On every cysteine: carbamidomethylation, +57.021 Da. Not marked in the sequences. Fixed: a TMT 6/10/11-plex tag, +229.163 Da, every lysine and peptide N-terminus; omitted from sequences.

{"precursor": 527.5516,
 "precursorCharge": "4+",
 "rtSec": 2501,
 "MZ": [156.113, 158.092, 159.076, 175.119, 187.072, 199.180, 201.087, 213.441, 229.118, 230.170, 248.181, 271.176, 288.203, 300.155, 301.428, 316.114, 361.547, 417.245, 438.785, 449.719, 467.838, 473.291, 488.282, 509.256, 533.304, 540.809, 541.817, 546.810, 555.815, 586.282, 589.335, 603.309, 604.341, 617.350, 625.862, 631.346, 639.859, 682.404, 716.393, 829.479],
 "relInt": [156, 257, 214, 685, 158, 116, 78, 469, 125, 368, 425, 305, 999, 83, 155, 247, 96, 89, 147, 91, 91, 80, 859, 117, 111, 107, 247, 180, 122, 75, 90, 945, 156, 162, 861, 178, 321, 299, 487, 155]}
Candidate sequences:
* ERPRPASSPALLDAELR (prob. 99%)
Mods: only the fixed ones; Chemical formula: C88[13C]4H156N27[15N]O28; Calculated mass: 2106.1748 Da; Mass error: +1.2 ppm; Intensity explained: 65%; Protein match: E3 ubiquitin-protein ligase NEURL1B (Neurl1b, Q0MW30); Protein positions: 256-272; Taxon: Mus musculus; Precursor neutral mass: 2106.177 Da; Residues whose order the peaks leave open: E1-S8
Peak labels: {"y2": 288.203, "y5": 603.309, "y4": 488.282, "y1": 175.119, "y6": 716.393, "cleaved tag": 230.170, "b10 2+": 639.859, "y2-NH3": 271.176, "y1-NH3": 158.092, "internal-DAE": 316.114, "internal-AS": 159.076, "b8-H2O 2+": 546.810, "b10-NH3 2+": 631.346, "internal-DA": 187.072, "b9 2+": 604.341, "y7": 829.479, "internal-LD": 229.118, "b8 2+": 555.815, "y3": 417.245, "internal-LDA": 300.155, "internal-AE": 201.087, "y5-NH3": 586.282}

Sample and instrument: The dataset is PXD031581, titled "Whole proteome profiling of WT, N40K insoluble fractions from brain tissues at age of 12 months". The sample was prepared from Mus musculus. Recorded for this sample: run type: fraction series; material: hippocampus; time: 12 months of age; extract: RIPA-insoluble fraction (8 M urea, 2% SDS); tmt mix: wild type and N40K transgenic; fraction: 30. Proteins were proteolysed with trypsin. Instrument = Q Exactive HF; fragmentation = HCD.